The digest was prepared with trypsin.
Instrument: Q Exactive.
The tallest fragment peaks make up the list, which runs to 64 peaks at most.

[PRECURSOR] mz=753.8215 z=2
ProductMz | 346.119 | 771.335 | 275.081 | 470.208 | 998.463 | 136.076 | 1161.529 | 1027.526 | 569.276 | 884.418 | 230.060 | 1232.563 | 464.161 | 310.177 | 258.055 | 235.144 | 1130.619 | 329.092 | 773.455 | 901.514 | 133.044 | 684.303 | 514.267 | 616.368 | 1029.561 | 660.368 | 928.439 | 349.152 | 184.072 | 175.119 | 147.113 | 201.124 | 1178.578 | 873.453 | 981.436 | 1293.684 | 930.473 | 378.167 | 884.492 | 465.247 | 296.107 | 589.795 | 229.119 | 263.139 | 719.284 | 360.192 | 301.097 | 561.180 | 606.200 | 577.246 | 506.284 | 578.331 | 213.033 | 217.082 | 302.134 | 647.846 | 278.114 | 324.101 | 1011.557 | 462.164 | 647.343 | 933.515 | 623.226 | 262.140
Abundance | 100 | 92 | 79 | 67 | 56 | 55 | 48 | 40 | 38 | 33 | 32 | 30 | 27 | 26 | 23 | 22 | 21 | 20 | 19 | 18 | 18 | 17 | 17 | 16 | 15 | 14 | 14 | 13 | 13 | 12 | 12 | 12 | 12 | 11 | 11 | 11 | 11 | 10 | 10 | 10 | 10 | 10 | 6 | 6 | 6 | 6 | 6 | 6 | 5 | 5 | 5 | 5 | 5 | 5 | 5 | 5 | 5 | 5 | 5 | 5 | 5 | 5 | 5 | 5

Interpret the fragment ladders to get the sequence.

For the precursor at m/z 753.8215 in charge state 2+, the neutral mass is 1505.628 Da.

y series, C-terminal end first, starting from the mass of water plus a proton (19.018):
y1 147.113: +128.095 = K
y2 310.177: +163.064 = Y
y3 470.208: +160.031 = C(+57.02)
y4 569.276: +99.068 = V
y5 684.303: +115.027 = D
y6 771.335: +87.032 = S
y7 884.418: +113.083 = L/I
y8 998.463: +114.045 = N
y9 1161.529: +163.066 = Y
y10 1232.563: +71.034 = A
Step from the last y ion to MH+: 274.07 = tentatively C(+57.02) + N, order unknown

b series, read from the N-terminus, beginning at a proton (1.007):
b2 275.081: +274.074 = tentatively C(+57.02) + N, order unknown
b3 346.119: +71.038 = A
b5 623.226: +277.107 = tentatively N + Y, order unknown

Result: {274.074}AYNLSDVC(cam)YK, incomplete where a mass is shown. I and L are not distinguished.

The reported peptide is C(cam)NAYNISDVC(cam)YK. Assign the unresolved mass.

Gap 274.074 -> C(cam)N (274.074)
The whole peptide comes to 1505.628 Da, against 1505.628 measured.

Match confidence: 99%
Ions assigned: 133.044 is a1, 136.076 is imm. Y, 147.113 is y1, 201.124 is IS internal, 258.055 is b2-NH3, 275.081 is b2, 278.114 is YN internal, 296.107 is C(cam)Y-CO internal, 302.134 is SDV internal, 310.177 is y2, 324.101 is C(cam)Y internal, 329.092 is b3-NH3, 346.119 is b3, 349.152 is NAY internal, 462.164 is SDVC(cam) internal, 470.208 is y3, 569.276 is y4, 606.200 is b5-NH3, 623.226 is b5, 684.303 is y5, 719.284 is b6-NH3, 771.335 is y6, 884.418 is y7, 981.436 is y8-NH3, 998.463 is y8, 1161.529 is y9, 1232.563 is y10